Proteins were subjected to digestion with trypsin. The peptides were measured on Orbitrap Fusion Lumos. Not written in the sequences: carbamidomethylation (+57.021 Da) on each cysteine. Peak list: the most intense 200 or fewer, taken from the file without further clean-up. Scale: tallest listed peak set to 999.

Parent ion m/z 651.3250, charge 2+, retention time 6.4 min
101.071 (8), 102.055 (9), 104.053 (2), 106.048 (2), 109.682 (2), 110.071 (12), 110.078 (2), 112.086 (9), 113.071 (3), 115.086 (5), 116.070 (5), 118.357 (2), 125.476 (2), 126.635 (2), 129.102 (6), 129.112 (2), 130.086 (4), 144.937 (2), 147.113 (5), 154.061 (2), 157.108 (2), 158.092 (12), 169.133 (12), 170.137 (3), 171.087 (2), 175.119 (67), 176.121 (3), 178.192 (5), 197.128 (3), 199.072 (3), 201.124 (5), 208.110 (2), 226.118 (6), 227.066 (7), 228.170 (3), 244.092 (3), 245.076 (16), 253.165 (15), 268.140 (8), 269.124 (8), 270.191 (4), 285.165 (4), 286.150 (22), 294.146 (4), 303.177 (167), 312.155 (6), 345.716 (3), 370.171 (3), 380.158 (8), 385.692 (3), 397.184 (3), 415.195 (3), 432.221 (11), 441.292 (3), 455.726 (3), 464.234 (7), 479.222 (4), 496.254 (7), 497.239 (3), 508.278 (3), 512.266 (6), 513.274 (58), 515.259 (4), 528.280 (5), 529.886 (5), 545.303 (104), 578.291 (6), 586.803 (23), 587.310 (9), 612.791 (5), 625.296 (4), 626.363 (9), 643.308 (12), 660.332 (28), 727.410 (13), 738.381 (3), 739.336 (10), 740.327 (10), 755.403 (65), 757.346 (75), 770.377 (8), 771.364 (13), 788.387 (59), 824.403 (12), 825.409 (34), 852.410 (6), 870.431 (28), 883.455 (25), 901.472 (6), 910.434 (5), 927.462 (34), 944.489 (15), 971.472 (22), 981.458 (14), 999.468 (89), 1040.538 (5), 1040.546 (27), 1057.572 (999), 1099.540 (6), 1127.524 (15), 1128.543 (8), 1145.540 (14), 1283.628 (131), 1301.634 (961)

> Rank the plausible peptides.
EDIRQDLEQR - 99%

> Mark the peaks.
101.07 (immonium Q), 102.06 (a1), 112.09 (immonium R-17), 129.11 (immonium R), 157.11 (y1-18), 158.09 (y1-17), 175.12 (y1), 176.12 (y1 iso1), 227.07 (b2-18), 244.09 (internal QD), 245.08 (b2), 270.19 (internal IR), 285.17 (y2-18), 286.15 (y2-17), 303.18 (y2), 370.17 (b6-18(2+)), 385.69 (y6-18(2+)), 415.20 (y3-17), 432.22 (y3), 464.23 (y7-17(2+)), 496.25 (b4-18), 497.24 (b4-17), 513.27 (internal DIRQ), 528.28 (y4-17), 545.30 (y4), 578.29 (y9-17(2+)), 586.80 (y9(2+)), 587.31 (y9(2+) iso1), 625.30 (b5-17), 643.31 (y5-17), 660.33 (y5), 739.34 (b6-18), 757.35 (b6), 770.38 (y6-18), 771.36 (y6-17), 788.39 (y6), 870.43 (b7), 927.46 (y7-17), 944.49 (y7), 971.47 (a8), 981.46 (b8-18), 999.47 (b8), 1040.55 (y8-17), 1057.57 (y8), 1099.54 (a9), 1127.52 (b9), 1301.63 (parent)

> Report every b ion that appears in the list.
b2, b6, b7, b8 and b9.